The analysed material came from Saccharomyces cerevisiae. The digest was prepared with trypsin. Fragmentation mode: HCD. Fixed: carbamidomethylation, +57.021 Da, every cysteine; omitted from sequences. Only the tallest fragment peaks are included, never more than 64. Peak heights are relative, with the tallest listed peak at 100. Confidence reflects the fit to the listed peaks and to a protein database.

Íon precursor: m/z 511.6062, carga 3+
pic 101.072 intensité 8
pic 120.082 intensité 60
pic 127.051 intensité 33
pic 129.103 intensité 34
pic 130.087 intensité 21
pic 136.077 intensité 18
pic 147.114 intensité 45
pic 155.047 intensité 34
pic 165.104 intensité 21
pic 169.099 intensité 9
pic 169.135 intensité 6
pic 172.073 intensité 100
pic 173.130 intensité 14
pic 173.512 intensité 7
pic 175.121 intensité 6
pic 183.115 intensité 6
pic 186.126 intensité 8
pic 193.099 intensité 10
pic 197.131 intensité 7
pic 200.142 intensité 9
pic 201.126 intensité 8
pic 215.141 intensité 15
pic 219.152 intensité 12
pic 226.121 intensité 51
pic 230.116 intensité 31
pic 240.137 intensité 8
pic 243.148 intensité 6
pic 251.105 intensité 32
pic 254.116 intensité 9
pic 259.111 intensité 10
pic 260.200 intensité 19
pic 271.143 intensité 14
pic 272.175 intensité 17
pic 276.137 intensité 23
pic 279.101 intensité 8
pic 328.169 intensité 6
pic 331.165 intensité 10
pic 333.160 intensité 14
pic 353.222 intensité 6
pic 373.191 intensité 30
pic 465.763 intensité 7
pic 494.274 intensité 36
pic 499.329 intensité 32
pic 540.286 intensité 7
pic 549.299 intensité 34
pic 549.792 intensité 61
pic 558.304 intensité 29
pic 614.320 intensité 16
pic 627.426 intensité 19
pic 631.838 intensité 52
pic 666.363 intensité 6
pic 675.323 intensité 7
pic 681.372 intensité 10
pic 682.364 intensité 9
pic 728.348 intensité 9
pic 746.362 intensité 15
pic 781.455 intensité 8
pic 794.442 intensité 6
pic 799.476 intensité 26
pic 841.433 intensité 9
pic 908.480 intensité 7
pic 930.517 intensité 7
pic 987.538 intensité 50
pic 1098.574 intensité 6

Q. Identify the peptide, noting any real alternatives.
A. GNVFQGMGDKPAAIK (secure)

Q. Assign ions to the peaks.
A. 101.07 -> immonium Q, 120.08 -> immonium F, 129.10 -> y1-H2O, 130.09 -> y1-NH3, 147.11 -> y1, 155.05 -> b2-NH3, 169.10 -> internal PA, 172.07 -> b2, 240.14 -> internal PAA, 243.15 -> a3, 254.12 -> b3-NH3, 260.20 -> y2, 271.14 -> b3, 276.14 -> internal FQ, 333.16 -> internal FQG, 353.22 -> internal PAAI, 465.76 -> y9++, 494.27 -> y10++, 499.33 -> y5, 549.30 -> y11-H2O++, 549.79 -> y11-NH3++, 558.30 -> y11++, 627.43 -> y6, 631.84 -> y12++, 681.37 -> y13++, 799.48 -> y8, 930.52 -> y9, 987.54 -> y10, 1098.57 -> y11-NH3